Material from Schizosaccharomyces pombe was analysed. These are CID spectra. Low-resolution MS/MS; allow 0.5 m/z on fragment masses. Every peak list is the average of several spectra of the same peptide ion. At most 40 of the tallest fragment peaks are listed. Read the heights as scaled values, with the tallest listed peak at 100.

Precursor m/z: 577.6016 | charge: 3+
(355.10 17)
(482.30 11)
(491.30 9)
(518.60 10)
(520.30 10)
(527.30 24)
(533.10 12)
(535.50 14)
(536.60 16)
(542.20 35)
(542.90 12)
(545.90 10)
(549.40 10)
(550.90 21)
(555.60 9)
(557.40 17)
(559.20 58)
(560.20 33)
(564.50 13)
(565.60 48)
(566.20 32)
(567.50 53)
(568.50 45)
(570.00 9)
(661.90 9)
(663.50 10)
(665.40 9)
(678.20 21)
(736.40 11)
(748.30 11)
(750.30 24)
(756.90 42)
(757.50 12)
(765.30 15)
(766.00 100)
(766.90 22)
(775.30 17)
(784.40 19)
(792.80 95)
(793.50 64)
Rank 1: SINSFESSESQM[Oxidation]QLK [secure, 99%]
PTMs: oxidation on M12
Molecular formula: C71H115N19O29S
Matched intensity: 33%
Bond coverage: 8 of 14
Taxon: Schizosaccharomyces pombe
Order not fixed by the main ion series: S1-I2, N3-S4, S8-E9, S10-Q13
Peaks accounted for: 750.30: y(6) | 527.30: y(9)^2+ +SSE | 665.40: y(11)^2+ +FE | 766.00: y(13)^2+ +NS | 549.40: b(5) | 678.20: b(6) +E | 765.30: b(7) +S | 491.30: b(9)^2+ +SE | 736.40: b(13)^2+ | 792.80: b(14)^2+ +L | 663.50: y(5) or b(12)-18^2+